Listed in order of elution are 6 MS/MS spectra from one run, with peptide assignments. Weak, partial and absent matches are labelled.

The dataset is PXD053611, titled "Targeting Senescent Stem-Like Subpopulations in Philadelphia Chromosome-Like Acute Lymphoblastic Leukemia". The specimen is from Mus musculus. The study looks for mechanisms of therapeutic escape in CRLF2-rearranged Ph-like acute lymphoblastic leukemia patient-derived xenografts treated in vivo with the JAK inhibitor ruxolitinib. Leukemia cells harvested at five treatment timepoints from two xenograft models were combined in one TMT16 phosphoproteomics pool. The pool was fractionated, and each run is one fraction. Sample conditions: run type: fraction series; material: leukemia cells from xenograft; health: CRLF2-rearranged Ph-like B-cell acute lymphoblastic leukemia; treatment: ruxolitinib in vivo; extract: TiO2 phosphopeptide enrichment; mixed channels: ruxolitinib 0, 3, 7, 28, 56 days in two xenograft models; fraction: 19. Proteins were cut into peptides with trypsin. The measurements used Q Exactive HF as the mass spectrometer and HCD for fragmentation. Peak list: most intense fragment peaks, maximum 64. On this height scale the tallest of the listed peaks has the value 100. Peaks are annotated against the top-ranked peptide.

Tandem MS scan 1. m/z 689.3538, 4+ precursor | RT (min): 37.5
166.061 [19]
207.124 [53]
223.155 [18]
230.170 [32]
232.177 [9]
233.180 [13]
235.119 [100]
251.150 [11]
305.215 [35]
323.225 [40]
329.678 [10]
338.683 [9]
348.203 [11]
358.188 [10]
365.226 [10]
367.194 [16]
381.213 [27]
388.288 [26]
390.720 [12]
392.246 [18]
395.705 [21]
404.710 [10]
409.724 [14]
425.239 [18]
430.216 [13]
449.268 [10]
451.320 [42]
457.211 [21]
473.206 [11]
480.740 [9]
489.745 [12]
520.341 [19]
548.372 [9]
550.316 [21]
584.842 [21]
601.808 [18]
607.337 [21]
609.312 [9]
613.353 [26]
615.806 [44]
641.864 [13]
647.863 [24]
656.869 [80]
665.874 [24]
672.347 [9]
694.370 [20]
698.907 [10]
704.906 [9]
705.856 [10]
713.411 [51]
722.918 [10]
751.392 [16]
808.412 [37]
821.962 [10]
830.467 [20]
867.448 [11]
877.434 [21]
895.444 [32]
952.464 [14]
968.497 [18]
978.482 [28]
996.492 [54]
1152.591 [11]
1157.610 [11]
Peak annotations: 451.320 y1 +K(tmtpro) | 705.856 y11^2+ | 392.246 b1 +(tmtpro)-S | 449.268 b2 +G | 550.316 b3 +T | 607.337 b4 +G | 694.370 b5 +S | 751.392 b6 +G | 808.412 b7 +G | 895.444 b8 +S | 996.492 b9 +T | 615.806 b11^2+ +PH | 672.347 b12^2+ +I | 520.341 y2-98 | 584.842 y9-98^2+ | 613.353 y10-98^2+ | 656.869 y11-98^2+ | 713.411 y12-98^2+ | 830.467 y14-98^2+ | 877.434 b8-18 | 978.482 b9-18 | 867.448 a8 | 968.497 a9 | 207.124 internal-PH-28 | 223.155 internal-HI-28 | 235.119 internal-PH | 251.150 internal-HI | 348.203 internal-PHI | 305.215 intact tag
First choice: (tmtpro)-SGTGSGGSTPHISGPGPGRPSS(ph)K(tmtpro) picked at isotope +1, 0.95
Modifications: a TMTpro tag on the N-terminus, phosphorylation on S22 and a TMTpro tag on K23
Molecular formula: C100[13C]14H188N31[15N]4O41P
Residues the ladder does not order: P10-H11, S13-S22

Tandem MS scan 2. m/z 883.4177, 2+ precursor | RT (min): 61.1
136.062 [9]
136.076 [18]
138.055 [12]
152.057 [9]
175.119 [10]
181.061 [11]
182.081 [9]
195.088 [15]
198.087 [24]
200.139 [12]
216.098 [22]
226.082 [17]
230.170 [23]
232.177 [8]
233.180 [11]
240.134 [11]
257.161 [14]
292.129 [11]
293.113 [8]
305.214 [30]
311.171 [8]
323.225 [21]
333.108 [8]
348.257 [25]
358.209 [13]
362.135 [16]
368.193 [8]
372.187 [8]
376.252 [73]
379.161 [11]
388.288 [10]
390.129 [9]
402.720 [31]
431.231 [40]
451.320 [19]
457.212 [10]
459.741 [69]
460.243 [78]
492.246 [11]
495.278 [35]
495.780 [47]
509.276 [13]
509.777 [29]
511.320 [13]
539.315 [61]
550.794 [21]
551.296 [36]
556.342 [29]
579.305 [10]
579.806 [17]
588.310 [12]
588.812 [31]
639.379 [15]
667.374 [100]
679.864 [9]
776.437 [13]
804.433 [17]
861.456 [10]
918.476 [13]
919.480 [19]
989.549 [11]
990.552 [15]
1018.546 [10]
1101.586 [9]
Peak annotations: 182.081 y1 +Y | 376.252 b1 +(tmtpro)-A | 539.315 b2 +Y | 667.374 b3 +Q | 804.433 b4 +H | 861.456 b5 +G | 918.476 b6 +G | 459.741 b6^2+ | 509.276 b7^2+ +V | 588.310 b9^2+ +TG | 292.129 y2-18 | 293.113 y2-17 | 379.161 y3-98 | 492.246 y4-98 | 550.794 b8-18^2+ | 579.305 b9-18^2+ | 348.257 a1 | 511.320 a2 | 639.379 a3 | 776.437 a4 | 195.088 internal-HG | 136.076 Y immonium | 305.214 intact tag | 460.243 b6^2+ 13C | 509.777 b7^2+ 13C | 551.296 b8-18^2+ 13C | 579.806 b9-18^2+ 13C | 588.812 b9^2+ 13C | 919.480 b6 13C
First choice: (tmtpro)-AYQHGGVTGLS(ph)QY picked at isotope +1, 0.60; or (tmtpro)-AYQHGGVT(ph)GLSQY picked at isotope +1, 0.35
Too few site-determining ions to place the modification firmly.

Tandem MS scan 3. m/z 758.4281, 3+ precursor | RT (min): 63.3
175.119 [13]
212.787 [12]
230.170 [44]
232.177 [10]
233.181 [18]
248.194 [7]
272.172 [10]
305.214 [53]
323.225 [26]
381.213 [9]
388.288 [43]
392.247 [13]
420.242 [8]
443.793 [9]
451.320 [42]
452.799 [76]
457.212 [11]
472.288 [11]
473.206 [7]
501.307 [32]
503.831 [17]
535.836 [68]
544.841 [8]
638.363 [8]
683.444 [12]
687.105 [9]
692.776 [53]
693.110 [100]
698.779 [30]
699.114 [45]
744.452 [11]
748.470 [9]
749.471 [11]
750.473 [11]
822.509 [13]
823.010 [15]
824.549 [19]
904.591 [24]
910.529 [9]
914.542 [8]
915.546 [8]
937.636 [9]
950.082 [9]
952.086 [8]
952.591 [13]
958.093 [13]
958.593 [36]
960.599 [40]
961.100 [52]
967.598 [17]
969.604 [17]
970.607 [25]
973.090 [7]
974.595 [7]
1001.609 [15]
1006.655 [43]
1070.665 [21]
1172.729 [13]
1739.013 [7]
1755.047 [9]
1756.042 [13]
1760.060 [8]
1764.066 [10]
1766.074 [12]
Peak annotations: -
First choice: none found

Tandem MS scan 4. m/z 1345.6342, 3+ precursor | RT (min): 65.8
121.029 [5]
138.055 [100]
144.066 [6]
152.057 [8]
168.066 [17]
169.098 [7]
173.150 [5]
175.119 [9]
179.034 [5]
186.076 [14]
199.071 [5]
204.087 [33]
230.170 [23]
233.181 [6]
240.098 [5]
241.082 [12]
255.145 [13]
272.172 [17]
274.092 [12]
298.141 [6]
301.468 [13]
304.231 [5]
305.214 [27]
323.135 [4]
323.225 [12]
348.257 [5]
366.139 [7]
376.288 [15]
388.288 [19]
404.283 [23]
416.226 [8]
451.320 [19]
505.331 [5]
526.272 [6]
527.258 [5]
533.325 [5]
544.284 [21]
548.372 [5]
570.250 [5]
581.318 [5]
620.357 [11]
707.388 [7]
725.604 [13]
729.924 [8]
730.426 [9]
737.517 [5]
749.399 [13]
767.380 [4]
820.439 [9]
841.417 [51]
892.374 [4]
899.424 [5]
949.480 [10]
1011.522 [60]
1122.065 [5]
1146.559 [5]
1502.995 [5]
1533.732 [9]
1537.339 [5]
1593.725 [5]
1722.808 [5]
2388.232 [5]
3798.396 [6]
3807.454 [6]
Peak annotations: 175.119 y1 +R | 272.172 y2 +P | 416.226 y4 +GS | 544.284 y5 +Q | 841.417 y8 +PAE | 1011.522 y10 +GL | 404.283 b1 +(tmtpro)-V | 620.357 b3 +SE | 749.399 b4 +E | 820.439 b5 +A | 949.480 b6 +E | 1593.725 b11 | 255.145 y2-17 | 526.272 y5-18 | 527.258 y5-17 | 1722.808 y17-18 | 1122.065 y19-17^2+ | 1146.559 b8-18 | 376.288 a1 | 298.141 internal-PAE | 570.250 internal-PAEQGS | 305.214 intact tag
First choice: (tmtpro)-VSEEAESQQWDT(ph)SK(tmtpro)GDQVSQN(deam)GLPAEQGSPR picked at isotope +1, 0.85; or anything else, 0.15
Modifications: a TMTpro tag on the N-terminus, phosphorylation on T12, a TMTpro tag on K14 and deamidation on N21
Molecular formula: C153[13C]14H264N43[15N]4O66P
Residues the ladder does not order: S2-E3, S7-D11, T12-N21, G22-L23, P24-E26, G28-S29

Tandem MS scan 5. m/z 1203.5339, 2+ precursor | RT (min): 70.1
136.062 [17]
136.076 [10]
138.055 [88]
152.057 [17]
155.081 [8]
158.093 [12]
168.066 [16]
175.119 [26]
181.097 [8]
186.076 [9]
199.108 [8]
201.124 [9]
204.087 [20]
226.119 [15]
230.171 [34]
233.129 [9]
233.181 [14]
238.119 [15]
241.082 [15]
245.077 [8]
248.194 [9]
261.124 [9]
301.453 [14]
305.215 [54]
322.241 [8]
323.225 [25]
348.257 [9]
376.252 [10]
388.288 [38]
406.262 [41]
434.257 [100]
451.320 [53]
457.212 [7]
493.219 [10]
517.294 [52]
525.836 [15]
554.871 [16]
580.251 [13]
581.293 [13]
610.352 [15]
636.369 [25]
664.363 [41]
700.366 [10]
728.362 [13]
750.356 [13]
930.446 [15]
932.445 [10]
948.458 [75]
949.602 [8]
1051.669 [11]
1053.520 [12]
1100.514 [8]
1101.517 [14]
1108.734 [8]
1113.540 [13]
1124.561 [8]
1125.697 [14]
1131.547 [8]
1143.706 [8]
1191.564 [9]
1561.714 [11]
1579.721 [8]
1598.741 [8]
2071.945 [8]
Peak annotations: 175.119 y1 +R | 493.219 y4 +ASC(cam) | 580.251 y5 +S | 750.356 y7 +GI | 948.458 y9 +PT | 434.257 b1 +(tmtpro)-E | 581.293 b2 +M(ox) | 728.362 b3 +F | 158.093 y1-17 | 930.446 y9-18 | 517.294 b2-64 | 664.363 b3-64 | 1053.520 b6-64 | 1124.561 b7-64 | 406.262 a1 | 700.366 a3 | 136.076 Y immonium | 305.215 intact tag
First choice: (tmtpro)-EM(ox)FPYEAST(ph)PTGISASC(cam)R picked at isotope +2, 0.40; or (tmtpro)-EM(ox)FPYEAS(ph)TPTGISASC(cam)R picked at isotope +2, 0.25; or (tmtpro)-EM(ox)FPY(ph)EASTPTGISASC(cam)R picked at isotope +2, 0.25
Too few site-determining ions to place the modification firmly.

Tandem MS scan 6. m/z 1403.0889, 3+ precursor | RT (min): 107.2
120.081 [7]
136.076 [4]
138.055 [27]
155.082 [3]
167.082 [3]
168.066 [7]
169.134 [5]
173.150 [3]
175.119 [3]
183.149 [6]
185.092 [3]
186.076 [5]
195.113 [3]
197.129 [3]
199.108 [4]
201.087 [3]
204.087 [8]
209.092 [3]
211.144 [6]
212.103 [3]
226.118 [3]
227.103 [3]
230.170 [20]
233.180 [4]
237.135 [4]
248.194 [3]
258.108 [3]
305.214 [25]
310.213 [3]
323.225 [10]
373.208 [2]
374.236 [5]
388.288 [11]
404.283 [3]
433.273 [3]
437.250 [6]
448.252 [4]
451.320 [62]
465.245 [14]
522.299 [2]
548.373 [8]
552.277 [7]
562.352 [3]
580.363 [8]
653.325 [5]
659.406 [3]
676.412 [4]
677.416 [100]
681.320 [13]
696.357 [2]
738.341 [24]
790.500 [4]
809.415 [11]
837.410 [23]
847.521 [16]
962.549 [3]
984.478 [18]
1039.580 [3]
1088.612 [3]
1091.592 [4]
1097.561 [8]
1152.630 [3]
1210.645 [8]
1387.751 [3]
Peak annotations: 451.320 y1 +K(tmtpro) | 580.363 y2 +E | 677.416 y3 +P | 790.500 y4 +L | 847.521 y5 +G | 962.549 y6 +D | 1091.592 y7 +E | 465.245 b1 +(tmtpro)-C(cam) | 552.277 b2 +S | 681.320 b3 +E | 738.341 b4 +G | 837.410 b5 +V | 984.478 b6 +F | 1097.561 b7 +L | 1210.645 b8 +L | 1152.630 b18^2+ | 562.352 y2-18 | 659.406 y3-18 | 437.250 a1 | 653.325 a3 | 809.415 a5 | 169.134 internal-PV-28 | 183.149 internal-PL-28 | 197.129 internal-PV | 199.108 internal-TP | 209.092 internal-EP-18 | 211.144 internal-PL | 227.103 internal-EP | 258.108 internal-EQ | 310.213 internal-PVI | 696.357 internal-PLEQLD | 120.081 F immonium | 305.214 intact tag
First choice: (tmtpro)-C(cam)SEGVFLLTTTPRPVIVEPLEQLDDEDGLPEK(tmtpro) picked at isotope +2, 0.90
Modifications: a TMTpro tag on the N-terminus, carbamidomethylation on C1 and a TMTpro tag on K32
Molecular formula: C174[13C]14H304N40[15N]4O61S
Residues the ladder does not order: T9-E18, P19-D25